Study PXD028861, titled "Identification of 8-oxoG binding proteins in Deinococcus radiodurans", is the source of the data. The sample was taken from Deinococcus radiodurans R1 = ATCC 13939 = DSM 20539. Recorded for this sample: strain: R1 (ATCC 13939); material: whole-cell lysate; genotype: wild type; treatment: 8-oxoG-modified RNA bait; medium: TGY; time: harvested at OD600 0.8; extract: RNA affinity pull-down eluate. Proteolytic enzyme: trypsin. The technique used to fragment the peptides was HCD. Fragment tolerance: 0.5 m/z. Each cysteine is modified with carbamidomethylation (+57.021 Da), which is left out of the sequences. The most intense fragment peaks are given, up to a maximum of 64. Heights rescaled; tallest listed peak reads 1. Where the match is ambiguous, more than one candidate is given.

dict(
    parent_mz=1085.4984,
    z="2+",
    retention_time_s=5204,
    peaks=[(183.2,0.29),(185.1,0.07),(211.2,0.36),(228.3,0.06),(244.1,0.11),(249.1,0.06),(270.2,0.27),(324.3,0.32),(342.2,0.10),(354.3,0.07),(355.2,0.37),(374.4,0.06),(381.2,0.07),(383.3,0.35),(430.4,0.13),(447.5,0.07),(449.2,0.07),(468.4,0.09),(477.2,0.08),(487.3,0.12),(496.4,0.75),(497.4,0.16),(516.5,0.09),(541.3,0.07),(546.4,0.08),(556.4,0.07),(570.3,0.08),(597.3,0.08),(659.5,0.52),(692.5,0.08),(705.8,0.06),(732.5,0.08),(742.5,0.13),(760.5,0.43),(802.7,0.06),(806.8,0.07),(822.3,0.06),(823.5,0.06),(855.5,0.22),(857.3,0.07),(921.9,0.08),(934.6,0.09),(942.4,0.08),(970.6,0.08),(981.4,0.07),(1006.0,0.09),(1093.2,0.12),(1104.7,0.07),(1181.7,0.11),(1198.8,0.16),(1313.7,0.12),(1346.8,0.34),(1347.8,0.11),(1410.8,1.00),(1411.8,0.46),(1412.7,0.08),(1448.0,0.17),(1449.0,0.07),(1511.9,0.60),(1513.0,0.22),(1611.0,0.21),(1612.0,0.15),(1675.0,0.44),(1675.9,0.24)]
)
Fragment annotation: 244.1 -> y2 +PK; 430.4 -> y4 +VS; 692.5 -> y6 +M[Oxidation]D; 855.5 -> y7 +Y; 970.6 -> y8 +D; 1198.8 -> y10 +EV; 1313.7 -> y11 +D; 1410.8 -> y12 +P; 705.8 -> y12++; 1511.9 -> y13 +T; 1675.0 -> y14 +Y; 270.2 -> b3 +GDP; 383.3 -> b4 +L; 496.4 -> b5 +L; 659.5 -> b6 +Y; 760.5 -> b7 +T; 1181.7 -> y10-NH3; 742.5 -> b7-H2O; 355.2 -> a4; 468.4 -> a5; 732.5 -> a7; 497.4 -> b5 13C; 1411.8 -> y12 13C; 1513.0 -> y13 13C; 1675.9 -> y14 13C
Rank 1: GDPLLYTPDEVDYM[Oxidation]DVSPK (confidence 99%)
Molecular formula: C96H144N20O35S; Calculated mass: 2168.9824 Da; Mass error: -0.1 ppm; Intensity explained: 62%; Bond coverage: 12 of 18; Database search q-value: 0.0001; Protein match: DNA-directed RNA polymerase subunit beta (rpoB, Q9RVV9); Species: Deinococcus radiodurans; Measured neutral mass: 2168.982 Da; Order taken from the database: G1-P3, E10-V11, M14-D15, V16-S17, P18-K19